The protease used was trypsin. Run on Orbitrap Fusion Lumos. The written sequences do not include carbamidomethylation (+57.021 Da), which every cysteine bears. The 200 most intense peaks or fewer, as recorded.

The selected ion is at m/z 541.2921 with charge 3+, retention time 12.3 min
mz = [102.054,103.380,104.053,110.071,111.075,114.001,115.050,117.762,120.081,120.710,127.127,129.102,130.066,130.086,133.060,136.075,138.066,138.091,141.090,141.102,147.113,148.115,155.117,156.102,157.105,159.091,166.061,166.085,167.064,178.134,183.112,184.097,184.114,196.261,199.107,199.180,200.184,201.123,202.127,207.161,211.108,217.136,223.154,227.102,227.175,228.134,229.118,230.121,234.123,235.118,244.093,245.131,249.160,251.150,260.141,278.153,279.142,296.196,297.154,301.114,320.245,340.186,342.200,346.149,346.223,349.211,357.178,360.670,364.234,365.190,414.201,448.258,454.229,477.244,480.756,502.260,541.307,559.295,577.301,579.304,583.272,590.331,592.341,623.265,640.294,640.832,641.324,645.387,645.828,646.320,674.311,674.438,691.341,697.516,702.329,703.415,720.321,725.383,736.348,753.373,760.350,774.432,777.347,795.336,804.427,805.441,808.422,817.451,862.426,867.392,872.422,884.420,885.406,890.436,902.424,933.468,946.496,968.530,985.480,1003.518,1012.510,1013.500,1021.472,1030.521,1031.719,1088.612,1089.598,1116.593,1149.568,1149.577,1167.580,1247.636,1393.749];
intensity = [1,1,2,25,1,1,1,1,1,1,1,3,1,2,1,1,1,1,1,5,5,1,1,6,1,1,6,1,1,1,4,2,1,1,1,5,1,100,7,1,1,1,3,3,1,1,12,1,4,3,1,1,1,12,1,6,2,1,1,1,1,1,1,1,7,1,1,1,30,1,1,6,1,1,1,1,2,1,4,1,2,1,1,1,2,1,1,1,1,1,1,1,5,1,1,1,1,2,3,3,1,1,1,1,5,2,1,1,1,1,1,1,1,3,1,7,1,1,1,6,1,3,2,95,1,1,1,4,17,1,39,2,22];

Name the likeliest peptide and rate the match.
{"DILIHPELNEGLMK": "99%"}

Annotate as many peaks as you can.
* 102.05 = Imm-E
* 104.05 = Imm-M
* 110.07 = Imm-H
* 111.08 = Imm-H M+1
* 129.10 = y1-H2O
* 130.09 = y1-NH3
* 147.11 = y1
* 148.12 = y1 M+1
* 199.11 = int. PE-CO
* 199.18 = int. IL-CO
* 200.18 = int. IL-CO M+1
* 201.12 = a2
* 202.13 = a2 M+1
* 211.11 = b2-H2O
* 217.14 = int. LM-CO
* 223.15 = int. IH-CO
* 227.10 = int. PE
* 227.18 = int. IL
* 228.13 = int. LN
* 229.12 = b2
* 230.12 = b2 M+1
* 235.12 = int. HP
* 244.09 = int. NE
* 245.13 = int. LM
* 251.15 = int. IH
* 260.14 = y2-H2O
* 278.15 = y2
* 301.11 = int. NEG
* 340.19 = int. PEL
* 342.20 = b3
* 357.18 = int. ELN
* 364.23 = int. LIH
* 414.20 = int. LNEG
* 448.26 = y4
* 454.23 = int. PELN
* 477.24 = int. IHPE
* 559.30 = y5-H2O
* 577.30 = y5
* 583.27 = int. PELNE
* 592.34 = b5
* 640.29 = int. PELNEG
* 640.83 = y11(2+)
* 674.31 = y6-NH3
* 691.34 = y6
* 804.43 = y7
* 933.47 = y8
* 1012.51 = y9-H2O
* 1013.50 = y9-NH3
* 1030.52 = y9
* 1149.57 = y10-H2O
* 1167.58 = y10
* 1393.75 = y12

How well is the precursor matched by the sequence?
Expected m/z 541.2921; deviation 0.0 ppm.